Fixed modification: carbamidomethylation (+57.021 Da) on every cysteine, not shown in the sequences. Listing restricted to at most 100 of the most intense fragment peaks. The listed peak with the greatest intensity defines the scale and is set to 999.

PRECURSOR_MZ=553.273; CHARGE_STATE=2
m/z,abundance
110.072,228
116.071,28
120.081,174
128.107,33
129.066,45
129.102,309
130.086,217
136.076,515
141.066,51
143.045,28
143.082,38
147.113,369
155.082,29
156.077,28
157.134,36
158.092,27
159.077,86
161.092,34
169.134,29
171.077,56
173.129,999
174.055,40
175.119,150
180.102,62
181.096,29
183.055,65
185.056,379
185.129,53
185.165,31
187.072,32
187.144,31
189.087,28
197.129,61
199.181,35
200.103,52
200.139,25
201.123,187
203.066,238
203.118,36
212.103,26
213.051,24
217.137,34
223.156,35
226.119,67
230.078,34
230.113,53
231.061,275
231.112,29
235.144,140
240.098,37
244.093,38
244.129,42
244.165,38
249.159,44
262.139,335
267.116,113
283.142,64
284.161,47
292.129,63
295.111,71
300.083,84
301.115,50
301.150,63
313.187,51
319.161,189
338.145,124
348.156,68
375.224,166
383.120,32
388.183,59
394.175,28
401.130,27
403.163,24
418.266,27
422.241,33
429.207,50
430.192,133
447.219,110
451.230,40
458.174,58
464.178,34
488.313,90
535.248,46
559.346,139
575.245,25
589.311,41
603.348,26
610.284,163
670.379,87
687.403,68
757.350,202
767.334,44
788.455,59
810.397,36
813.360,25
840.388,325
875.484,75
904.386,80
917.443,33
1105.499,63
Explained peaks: 147.11 is y1 | 262.14 is y2 | 129.10 is y1-18 | 231.06 is b2 | 203.07 is a2 | 130.09 is y1-17 | 375.22 is y3 | 559.35 is y5 | 488.31 is y4 | 670.38 is y6-17 | 300.08 is b3-18 | 875.48 is y8 | 687.40 is y6 | 283.14 is internal-TQA-18 | 301.15 is internal-TQA | 788.46 is y7 | 388.18 is internal-STQA | 313.19 is internal-QAL | 244.13 is y2-18 | 401.13 is b4-18 | 213.05 is b2-18
Potential peptides: {"DDSTQALLDK": "99%"}
PTMs: none
Measured neutral mass: 1104.531 Da

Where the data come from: Species listed for the study: Spodoptera frugiperda and Trichoplusia ni. Experimental condition: strain: Sf21; material: cells; extract: tryptic peptides, high pH reversed-phase prefractionated; method: MaxQuant Andromeda peak list, HCD FTMS. The proteins underwent trypsin digestion. Multiply charged fragments may be listed at their singly charged m/z, since the data were charge-deconvoluted.